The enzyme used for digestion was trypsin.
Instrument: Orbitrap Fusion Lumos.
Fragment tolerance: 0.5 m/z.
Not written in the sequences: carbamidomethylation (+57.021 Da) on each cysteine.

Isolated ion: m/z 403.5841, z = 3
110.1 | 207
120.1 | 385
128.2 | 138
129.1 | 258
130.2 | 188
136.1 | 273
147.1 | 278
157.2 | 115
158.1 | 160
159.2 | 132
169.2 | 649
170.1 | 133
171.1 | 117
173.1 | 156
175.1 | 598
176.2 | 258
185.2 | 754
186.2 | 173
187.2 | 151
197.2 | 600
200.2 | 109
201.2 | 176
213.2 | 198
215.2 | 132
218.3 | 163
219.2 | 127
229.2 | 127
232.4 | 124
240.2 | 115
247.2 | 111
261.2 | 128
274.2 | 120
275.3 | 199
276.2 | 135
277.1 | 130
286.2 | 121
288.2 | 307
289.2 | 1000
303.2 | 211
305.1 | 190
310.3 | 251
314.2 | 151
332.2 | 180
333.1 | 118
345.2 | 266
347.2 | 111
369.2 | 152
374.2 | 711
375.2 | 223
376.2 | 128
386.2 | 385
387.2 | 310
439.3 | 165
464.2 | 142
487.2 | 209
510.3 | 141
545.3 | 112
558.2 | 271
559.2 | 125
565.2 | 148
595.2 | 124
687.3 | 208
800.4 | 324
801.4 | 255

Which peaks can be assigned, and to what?
175.1 is y(1) +R, 303.2 is y(2) +Q, 374.2 is y(3) +A, 487.2 is y(4) +I, 558.2 is y(5) +A, 687.3 is y(6) +E, 800.4 is y(7) +L, 213.2 is b(2) +VI, 310.3 is b(3) +P, 158.1 is y(1)-NH3, 185.2 is a(2), 375.2 is y(3) M+1, 559.2 is y(5) M+1

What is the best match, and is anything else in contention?
VIPVLEAIAQR
P(correct): 0.99
Could also be: none

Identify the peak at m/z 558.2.
m/z: 558.2 | Ion: y(5) | Description: the last 5 residues (AIAQR), charge 1+

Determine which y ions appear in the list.
y1, y2, y3, y4, y5, y6 and y7.

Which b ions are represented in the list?
b2 and b3.

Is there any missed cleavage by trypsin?
Missed cleavages: none.